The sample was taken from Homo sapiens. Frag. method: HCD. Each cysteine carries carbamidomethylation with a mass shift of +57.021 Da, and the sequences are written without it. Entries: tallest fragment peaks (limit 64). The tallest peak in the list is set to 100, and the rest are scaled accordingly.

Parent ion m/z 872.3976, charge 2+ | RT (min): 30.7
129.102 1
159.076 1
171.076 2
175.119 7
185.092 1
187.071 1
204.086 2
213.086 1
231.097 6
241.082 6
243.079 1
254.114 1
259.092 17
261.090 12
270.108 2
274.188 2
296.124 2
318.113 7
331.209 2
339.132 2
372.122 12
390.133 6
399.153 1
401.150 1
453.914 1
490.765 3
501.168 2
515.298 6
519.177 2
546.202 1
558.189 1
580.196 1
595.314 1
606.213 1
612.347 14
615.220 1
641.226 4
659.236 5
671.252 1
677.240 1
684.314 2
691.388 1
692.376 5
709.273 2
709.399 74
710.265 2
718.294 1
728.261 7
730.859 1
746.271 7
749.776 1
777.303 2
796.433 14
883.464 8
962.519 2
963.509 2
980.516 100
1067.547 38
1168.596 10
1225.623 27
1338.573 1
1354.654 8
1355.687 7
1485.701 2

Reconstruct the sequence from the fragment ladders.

In neutral form, the 2+ precursor at m/z 872.3976 has a mass of 1742.781 Da.

y ladder as read from the C-terminus, with water plus a proton (19.018) as the base:
y1 175.119: +156.101 = R
y2 274.188: +99.069 = V
y3 331.209: +57.021 = G
y5 515.298: +184.089 = a gap, perhaps P + S
y6 612.347: +97.049 = P
y7 709.399: +97.052 = P
y8 796.433: +87.034 = S
y9 883.464: +87.031 = S
y10 980.516: +97.052 = P
y11 1067.547: +87.031 = S
y12 1168.596: +101.049 = T
y13 1225.623: +57.027 = G
y14 1354.654: +129.031 = E
y15 1485.701: +131.047 = M
Subtracting the last y ion from MH+: 258.09 = a mass that would fit E + E

Starting from a proton (1.007), the b series reads from the N-terminus:
b2 259.092: +258.085 = a mass that would fit E + E
b3 390.133: +131.041 = M
b4 519.177: +129.044 = E
b6 677.240: +158.063 = a gap, perhaps A + S, or G + T

The steps fix (258.085 Da)MEGTSPSSPP(184.089 Da)GVR, where a mass stands for residues that they leave open.

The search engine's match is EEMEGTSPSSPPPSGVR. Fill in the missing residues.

258.085 Da is EE, whose residues add up to 258.085.
184.089 Da is PS, whose residues add up to 184.085.
Its calculated mass is 1742.778 Da, and the precursor gives 1742.781.

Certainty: very high
Peak assignments: 159.076 (GT internal), 175.119 (y1), 185.092 (SP internal), 187.071 (EG internal), 231.097 (a2), 241.082 (b2-H2O), 243.079 (EM-H2O internal), 259.092 (b2), 261.090 (EM internal), 274.188 (y2), 318.113 (MEG internal), 331.209 (y3), 372.122 (b3-H2O), 390.133 (b3), 490.765 (y10^2), 501.168 (b4-H2O), 515.298 (y5), 519.177 (b4), 558.189 (b5-H2O), 595.314 (y6-NH3), 612.347 (y6), 659.236 (b6-H2O), 677.240 (b6), 691.388 (y7-H2O), 692.376 (y7-NH3), 709.399 (y7), 746.271 (b7-H2O), 796.433 (y8), 883.464 (y9), 980.516 (y10), 1067.547 (y11), 1168.596 (y12), 1225.623 (y13), 1354.654 (y14), 1485.701 (y15)